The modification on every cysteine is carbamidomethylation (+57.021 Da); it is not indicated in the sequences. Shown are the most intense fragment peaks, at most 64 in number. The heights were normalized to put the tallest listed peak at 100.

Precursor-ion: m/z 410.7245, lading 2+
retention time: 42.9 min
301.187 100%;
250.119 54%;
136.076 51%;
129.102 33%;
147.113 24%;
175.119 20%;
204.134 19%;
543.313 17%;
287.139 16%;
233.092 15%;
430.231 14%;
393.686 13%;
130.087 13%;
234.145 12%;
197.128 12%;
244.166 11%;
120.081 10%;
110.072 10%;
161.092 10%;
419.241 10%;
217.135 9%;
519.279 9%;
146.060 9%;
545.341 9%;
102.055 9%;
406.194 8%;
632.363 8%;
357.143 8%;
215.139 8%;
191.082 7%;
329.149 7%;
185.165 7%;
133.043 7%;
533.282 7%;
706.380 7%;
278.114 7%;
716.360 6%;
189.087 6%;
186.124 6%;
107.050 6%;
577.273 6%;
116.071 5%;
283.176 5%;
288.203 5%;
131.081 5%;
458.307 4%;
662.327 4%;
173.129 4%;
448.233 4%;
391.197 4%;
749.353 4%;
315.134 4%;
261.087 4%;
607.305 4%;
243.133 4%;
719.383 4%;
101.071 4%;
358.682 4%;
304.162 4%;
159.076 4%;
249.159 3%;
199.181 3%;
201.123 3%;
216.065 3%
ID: TSLLGDSK, probability 0.75 or TSLGEVSK, probability 0.10
The evidence is split between these peptides.
Measured neutral mass: 819.434 Da
Assigned peaks (top candidate): 147.113 y1, 234.145 y2, 406.194 y4, 519.279 y5, 632.363 y6, 189.087 b2, 129.102 y1-H2O, 130.087 y1-NH3, 161.092 a2
Probable co-eluting peptide: NYLEPGK [z=2] - 204.134 y2, 278.114 b2, 301.187 y3, 391.197 b3, 430.231 y4, 543.313 y5, 706.380 y6

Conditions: Species: Homo sapiens. Experimental condition: material: brain tissue; clinical group: idiopathic Parkinson's disease. Proteins were cut into peptides with trypsin. Tandem mass spectra were obtained on Q Exactive HF by means of HCD fragmentation.